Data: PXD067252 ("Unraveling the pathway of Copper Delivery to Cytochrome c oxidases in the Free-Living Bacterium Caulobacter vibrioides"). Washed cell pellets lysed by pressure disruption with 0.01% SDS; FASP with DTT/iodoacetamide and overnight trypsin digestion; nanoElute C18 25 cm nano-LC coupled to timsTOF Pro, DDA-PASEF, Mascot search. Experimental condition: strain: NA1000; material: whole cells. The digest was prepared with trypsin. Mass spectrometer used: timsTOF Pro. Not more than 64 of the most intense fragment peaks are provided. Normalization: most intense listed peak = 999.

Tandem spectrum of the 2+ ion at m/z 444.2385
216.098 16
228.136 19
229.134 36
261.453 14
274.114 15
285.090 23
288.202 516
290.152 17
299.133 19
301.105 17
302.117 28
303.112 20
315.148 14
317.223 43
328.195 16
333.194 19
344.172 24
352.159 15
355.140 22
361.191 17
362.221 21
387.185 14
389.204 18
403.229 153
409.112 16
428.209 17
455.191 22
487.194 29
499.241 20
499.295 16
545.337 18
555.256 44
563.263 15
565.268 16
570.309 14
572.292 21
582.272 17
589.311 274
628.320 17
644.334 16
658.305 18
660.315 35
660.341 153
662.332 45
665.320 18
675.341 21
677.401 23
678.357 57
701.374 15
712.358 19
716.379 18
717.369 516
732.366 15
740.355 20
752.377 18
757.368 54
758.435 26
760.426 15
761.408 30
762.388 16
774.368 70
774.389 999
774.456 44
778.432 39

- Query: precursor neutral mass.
  886.462 Da, from (m/z − 1.00728) × 2.

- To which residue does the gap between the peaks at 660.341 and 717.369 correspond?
  Between the peaks lies a gap of 57.028, matching glycine (G), for which the residue mass is 57.021.

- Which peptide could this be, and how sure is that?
  LGGAWDLR
Match confidence: 99%

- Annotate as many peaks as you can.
  y2 at 288.202, y3 at 403.229, y4 at 589.311, y5 at 660.341, y6 at 717.369, y7 at 774.389, b3 at 228.136, y4-NH3 at 572.292, y7-NH3 at 757.368, b6-H2O at 582.272, int(GAW) at 315.148

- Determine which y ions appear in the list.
  y2, y3, y4, y5, y6 and y7.

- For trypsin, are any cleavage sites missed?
  The peptide contains none.

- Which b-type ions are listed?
  b3.

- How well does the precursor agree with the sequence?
  A theoretical m/z of 444.2403 puts the error at -4.1 ppm.